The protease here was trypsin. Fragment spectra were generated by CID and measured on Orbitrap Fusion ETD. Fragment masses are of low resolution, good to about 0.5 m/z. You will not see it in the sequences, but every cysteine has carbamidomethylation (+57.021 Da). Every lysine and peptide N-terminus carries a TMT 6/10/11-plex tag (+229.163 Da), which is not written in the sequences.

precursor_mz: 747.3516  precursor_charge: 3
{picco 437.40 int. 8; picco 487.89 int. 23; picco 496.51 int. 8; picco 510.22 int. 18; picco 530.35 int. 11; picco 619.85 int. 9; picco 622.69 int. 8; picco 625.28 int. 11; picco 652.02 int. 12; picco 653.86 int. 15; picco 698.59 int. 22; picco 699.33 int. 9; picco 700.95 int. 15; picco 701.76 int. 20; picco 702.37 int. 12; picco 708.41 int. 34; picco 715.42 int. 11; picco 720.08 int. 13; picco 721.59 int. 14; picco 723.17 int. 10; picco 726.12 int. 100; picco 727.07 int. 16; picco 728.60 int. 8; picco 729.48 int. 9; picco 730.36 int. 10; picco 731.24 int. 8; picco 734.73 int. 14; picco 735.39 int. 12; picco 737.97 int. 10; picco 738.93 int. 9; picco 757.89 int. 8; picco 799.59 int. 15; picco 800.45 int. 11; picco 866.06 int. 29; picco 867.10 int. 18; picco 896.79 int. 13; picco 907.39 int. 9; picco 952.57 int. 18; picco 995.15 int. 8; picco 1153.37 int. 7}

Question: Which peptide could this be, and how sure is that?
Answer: HEM(ox)PPHIY(ph)AITDTAYR
Estimated confidence: 95%

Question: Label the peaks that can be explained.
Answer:
487.89: b(6)++
496.51: b(2)
510.22: y(4)
702.37: y(11)++
708.41: y(6)-H2O
726.12: y(6)
727.07: y(6) iso1
757.89: b(10)++
799.59: y(13)++ or b(11)-H2O++
866.06: b(12)++
907.39: b(13)-H2O++
1153.37: y(9)